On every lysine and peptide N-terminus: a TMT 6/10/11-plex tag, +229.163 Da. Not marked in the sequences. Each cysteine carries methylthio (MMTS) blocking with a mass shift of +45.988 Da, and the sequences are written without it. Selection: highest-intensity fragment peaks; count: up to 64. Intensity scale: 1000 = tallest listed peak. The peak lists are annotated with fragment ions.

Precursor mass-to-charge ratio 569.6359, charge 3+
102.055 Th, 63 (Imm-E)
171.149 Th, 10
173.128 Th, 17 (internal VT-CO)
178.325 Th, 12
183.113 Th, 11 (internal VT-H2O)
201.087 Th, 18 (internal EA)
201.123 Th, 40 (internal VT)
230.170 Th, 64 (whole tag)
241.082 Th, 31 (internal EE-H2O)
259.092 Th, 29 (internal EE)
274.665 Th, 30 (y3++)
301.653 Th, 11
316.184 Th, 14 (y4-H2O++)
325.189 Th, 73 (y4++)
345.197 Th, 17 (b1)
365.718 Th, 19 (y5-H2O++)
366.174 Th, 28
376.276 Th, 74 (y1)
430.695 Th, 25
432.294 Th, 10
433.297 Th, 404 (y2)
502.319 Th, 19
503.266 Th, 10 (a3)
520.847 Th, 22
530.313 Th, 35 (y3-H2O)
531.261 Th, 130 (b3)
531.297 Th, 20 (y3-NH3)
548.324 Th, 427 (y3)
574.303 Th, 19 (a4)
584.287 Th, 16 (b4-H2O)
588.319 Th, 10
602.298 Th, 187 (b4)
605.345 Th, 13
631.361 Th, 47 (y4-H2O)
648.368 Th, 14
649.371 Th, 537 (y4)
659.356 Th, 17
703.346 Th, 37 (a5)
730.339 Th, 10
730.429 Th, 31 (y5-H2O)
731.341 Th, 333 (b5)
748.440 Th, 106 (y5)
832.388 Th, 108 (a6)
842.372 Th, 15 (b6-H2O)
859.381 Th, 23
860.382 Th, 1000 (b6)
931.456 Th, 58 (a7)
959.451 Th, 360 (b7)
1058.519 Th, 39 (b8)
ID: DGEAEEVVTN(deam)GK
Probability: 99%
Mods: deamidation on N10
Error: +4.8 ppm
Backbone bonds with an ion: 10 of 11
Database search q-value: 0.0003
Protein's organism: Mus musculus
Stretches of unproven order: G2-E3

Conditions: The sample originates from Mus musculus. Experimental condition: strain: C57BL/6J; material: quadriceps muscle; extract: TiO2 phosphopeptide enrichment (acetyl-lysine flow-through); sex: male; mixed groups: young, aged, aged + Corylin, pooled reference. Enzyme: trypsin. What were the spectra measured on? Orbitrap Fusion Lumos.